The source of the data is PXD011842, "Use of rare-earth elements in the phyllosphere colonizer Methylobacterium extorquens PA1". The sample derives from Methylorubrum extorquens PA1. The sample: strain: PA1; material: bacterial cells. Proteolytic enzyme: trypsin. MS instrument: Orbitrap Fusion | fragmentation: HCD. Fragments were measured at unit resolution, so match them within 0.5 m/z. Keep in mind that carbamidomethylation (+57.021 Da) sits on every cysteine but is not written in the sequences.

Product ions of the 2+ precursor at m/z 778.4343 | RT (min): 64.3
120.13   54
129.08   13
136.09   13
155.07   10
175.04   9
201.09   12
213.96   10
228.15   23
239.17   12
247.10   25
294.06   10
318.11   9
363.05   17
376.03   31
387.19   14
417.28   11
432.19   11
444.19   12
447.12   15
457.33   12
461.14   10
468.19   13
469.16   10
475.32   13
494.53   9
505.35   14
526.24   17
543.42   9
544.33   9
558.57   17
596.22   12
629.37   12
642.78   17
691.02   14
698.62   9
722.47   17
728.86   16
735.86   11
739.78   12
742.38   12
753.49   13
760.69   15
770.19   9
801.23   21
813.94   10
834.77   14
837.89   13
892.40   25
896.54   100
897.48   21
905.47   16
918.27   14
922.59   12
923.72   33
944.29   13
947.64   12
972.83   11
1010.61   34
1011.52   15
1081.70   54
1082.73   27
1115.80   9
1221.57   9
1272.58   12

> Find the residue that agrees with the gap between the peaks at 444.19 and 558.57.
That is a gap of 114.38, so it matches asparagine (N) (residue mass 114.04).

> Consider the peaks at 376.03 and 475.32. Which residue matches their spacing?
Gap of 99.29 observed, consistent with residue mass 99.07 for valine (V).

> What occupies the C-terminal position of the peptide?
Arginine, i.e. R.

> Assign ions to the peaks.
175.04 = y(1), 444.19 = y(4), 558.57 = y(5), 629.37 = y(6), 896.54 = y(9), 1010.61 = y(10), 1081.70 = y(11), 376.03 = b(3), 475.32 = b(4), 457.33 = b(4)-H2O, 201.09 = a(2), 120.13 = imm F, 897.48 = y(9) iso1, 1011.52 = y(10) iso1, 1082.73 = y(11) iso1

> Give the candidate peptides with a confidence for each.
EVFVANPAVANAVVR
Match confidence: 99%

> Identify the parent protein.
Putative pilus assembly protein putative (KEC54_14070, A0A2N9ARQ1), residues 73 to 87.

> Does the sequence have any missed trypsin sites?
It has none.

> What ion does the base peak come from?
m/z 896.54 is identified as y(9), representing the last 9 residues (PAVANAVVR), charge 1+.

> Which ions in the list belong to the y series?
y1, y4, y5, y6, y9, y10 and y11.